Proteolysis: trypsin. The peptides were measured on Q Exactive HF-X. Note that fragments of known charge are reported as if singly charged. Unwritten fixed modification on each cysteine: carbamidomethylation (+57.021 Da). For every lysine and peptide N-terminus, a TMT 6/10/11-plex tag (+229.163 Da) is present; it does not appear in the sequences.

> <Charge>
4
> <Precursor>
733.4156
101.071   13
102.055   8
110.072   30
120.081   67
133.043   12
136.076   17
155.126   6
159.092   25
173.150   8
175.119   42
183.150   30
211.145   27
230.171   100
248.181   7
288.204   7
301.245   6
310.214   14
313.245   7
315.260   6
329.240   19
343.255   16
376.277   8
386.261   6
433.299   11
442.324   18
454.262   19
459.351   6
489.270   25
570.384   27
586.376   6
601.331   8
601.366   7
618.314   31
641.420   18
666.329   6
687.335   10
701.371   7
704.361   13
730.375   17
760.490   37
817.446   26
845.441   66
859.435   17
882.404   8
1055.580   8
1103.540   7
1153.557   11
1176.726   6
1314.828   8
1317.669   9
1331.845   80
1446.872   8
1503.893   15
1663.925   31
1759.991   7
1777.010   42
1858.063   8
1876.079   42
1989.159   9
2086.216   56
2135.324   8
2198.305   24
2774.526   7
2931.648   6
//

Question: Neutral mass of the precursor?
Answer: 2929.633 Da, obtained as 4 × (m/z − 1.00728).

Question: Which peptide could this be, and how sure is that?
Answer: VCENIPIVLCGN[Deamidated]KVDIKDR (prob. 0.99)

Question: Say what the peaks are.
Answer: 230.171: tag ion; 1331.845: y7; 845.441: b5; 2086.216: y14; 1777.010: y11; 175.119: y1; 1876.079: y12; 760.490: y4; 1663.925: y10; 618.314: b3; 183.150: int(IP-28); 211.145: int(IP); 817.446: a5; 489.270: b2; 329.240: b1; 1503.893: y9; 310.214: int(PIV); 133.043: imm C(cam); 1989.159: y13; 1314.828: y7-17; 102.055: imm E; 1055.580: b7; 1446.872: y8; 1858.063: y12-18; 1759.991: y11-17; 301.245: a1; 586.376: int(DIK)

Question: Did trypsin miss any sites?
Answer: Missed after K13 and K17; count 2.

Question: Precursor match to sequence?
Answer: The expected m/z is 733.4157, making the error -0.2 ppm.